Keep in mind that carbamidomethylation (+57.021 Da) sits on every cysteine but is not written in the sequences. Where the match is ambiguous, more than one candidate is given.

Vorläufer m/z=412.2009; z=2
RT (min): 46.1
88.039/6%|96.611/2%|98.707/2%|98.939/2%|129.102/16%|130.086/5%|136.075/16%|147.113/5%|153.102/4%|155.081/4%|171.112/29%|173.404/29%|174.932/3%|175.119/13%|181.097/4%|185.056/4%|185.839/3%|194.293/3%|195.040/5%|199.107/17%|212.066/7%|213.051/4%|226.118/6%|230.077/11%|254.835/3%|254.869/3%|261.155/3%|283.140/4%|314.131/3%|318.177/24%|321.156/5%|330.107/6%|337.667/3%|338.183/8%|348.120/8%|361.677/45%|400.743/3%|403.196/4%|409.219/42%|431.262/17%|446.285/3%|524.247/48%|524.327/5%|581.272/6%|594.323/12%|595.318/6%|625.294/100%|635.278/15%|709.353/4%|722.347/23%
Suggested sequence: TPTDAYR
Assignment confidence: firm
PTMs: none; Calculated monoisotopic mass: 822.3872 Da; Error: +0.1 ppm; Matched intensity: 60%; Cleavages seen: 6 of 6; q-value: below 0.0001; Protein match: Carbon monoxide dehydrogenase large chain (cutL1, A0A0D8FW69); Measured neutral mass: 822.387 Da
Labelled peaks:
88.039,immonium D
136.075,immonium Y
171.112,a2
175.119,y1
181.097,b2-H2O
199.107,b2
321.156,y2-NH3
338.183,y2
361.677,y6²⁺
403.196,precursor-H2O²⁺
409.219,y3
524.247,y4
625.294,y5
722.347,y6

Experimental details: The material is from Ferrimicrobium acidiphilum DSM 19497. Experimental condition: strain: DSM 19497; material: cells. Protein cleavage by trypsin. The measurements used Orbitrap Fusion as the mass spectrometer and HCD for fragmentation.